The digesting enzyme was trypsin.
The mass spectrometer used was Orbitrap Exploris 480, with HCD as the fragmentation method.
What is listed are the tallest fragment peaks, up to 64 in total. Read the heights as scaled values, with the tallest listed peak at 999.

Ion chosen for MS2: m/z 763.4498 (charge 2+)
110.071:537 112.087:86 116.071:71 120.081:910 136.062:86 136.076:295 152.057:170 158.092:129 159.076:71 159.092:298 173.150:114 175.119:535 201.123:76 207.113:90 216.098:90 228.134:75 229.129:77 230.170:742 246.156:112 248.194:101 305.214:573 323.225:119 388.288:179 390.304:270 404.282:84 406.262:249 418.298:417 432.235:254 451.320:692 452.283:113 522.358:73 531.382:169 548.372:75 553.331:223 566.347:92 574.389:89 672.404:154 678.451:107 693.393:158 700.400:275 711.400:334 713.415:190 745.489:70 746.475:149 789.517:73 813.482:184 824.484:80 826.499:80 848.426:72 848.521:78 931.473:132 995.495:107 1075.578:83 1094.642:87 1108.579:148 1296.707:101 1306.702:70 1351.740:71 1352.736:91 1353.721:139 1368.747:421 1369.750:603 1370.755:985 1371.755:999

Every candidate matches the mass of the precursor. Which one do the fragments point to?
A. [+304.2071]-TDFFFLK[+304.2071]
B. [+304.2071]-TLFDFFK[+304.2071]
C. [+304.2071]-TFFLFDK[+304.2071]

Best fit: C
Matched b and y ions: 3 for A, 3 for B and 9 for C.

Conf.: 99%
Assignments: 451.320: y1, 566.347: y2, 713.415: y3, 826.499: y4, 406.262: b1, 553.331: b2, 700.400: b3, 813.482: b4, 1075.578: b6, 672.404: a3, 120.081: Imm-F, 305.214: tag ion
Looks chimeric with: [+304.2071]-LLFSTVEWAR/2 at m/z 763.44, with 175.119: y1, 246.156: y2, 432.235: y3, 531.382: b2, 678.451: b3, 848.426: y7, 995.495: y8, 1094.642: b7, 1108.579: y9